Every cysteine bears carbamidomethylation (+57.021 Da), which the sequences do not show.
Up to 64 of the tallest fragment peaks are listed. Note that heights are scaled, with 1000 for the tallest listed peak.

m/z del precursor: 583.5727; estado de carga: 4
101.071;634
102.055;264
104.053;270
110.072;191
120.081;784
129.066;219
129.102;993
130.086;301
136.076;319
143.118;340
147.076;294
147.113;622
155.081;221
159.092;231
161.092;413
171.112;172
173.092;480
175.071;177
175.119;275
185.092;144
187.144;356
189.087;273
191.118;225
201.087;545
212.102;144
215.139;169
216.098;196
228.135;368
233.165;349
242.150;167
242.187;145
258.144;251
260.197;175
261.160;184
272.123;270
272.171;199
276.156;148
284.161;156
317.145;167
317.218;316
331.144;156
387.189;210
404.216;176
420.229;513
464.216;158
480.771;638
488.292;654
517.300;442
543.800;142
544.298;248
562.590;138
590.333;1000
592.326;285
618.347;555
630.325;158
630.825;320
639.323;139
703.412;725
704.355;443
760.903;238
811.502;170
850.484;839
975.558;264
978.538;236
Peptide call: SSTLKEIEDLKLENLTLQEK (confidence 0.90)
Mods: none; Calculated monoisotopic mass: 2330.2581 Da; Precursor mass error: +1.6 ppm; Explained intensity: 25%; Bonds covered: 7 of 19; Source protein: Hyaluronan mediated motility receptor (Hmmr, Q00547); Observed mass: 2330.262 Da; Order not fixed by the main ion series: T3-K5, E6-K11, L12-L15, T16-L17
Peak assignments:
101.071;634 imm Q
102.055;264 imm E
104.053;270 unknown
110.072;191 unknown
120.081;784 unknown
129.066;219 unknown
129.102;993 y_1-H2O
130.086;301 y_1-NH3
136.076;319 unknown
143.118;340 unknown
147.076;294 a_2
147.113;622 y_1
155.081;221 unknown
159.092;231 unknown
161.092;413 unknown
171.112;172 unknown
173.092;480 unknown
175.071;177 b_2
175.119;275 unknown
185.092;144 unknown
187.144;356 unknown
189.087;273 unknown
191.118;225 unknown
201.087;545 unknown
212.102;144 unknown
215.139;169 unknown
216.098;196 unknown
228.135;368 unknown
233.165;349 unknown
242.150;167 unknown
242.187;145 unknown
258.144;251 y_2-H2O
260.197;175 unknown
261.160;184 unknown
272.123;270 unknown
272.171;199 unknown
276.156;148 y_2
284.161;156 unknown
317.145;167 unknown
317.218;316 unknown
331.144;156 unknown
387.189;210 y_3-NH3
404.216;176 y_3
420.229;513 unknown
464.216;158 unknown
480.771;638 unknown
488.292;654 unknown
517.300;442 b_5
543.800;142 unknown
544.298;248 y_9++
562.590;138 unknown
590.333;1000 unknown
592.326;285 unknown
618.347;555 y_5
630.325;158 unknown
630.825;320 unknown
639.323;139 unknown
703.412;725 unknown
704.355;443 unknown
760.903;238 unknown
811.502;170 unknown
850.484;839 unknown
975.558;264 unknown
978.538;236 unknown

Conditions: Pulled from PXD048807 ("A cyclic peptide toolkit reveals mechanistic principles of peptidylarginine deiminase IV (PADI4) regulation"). The sample derives from Mus musculus. Recorded for this sample: strain: E14 mouse embryonic stem cells; material: cell lysate; genotype: stable expression of human PADI4; extract: cyclic peptide pull-down. Protease used: trypsin. Spectra from Q Exactive, fragmentation method HCD.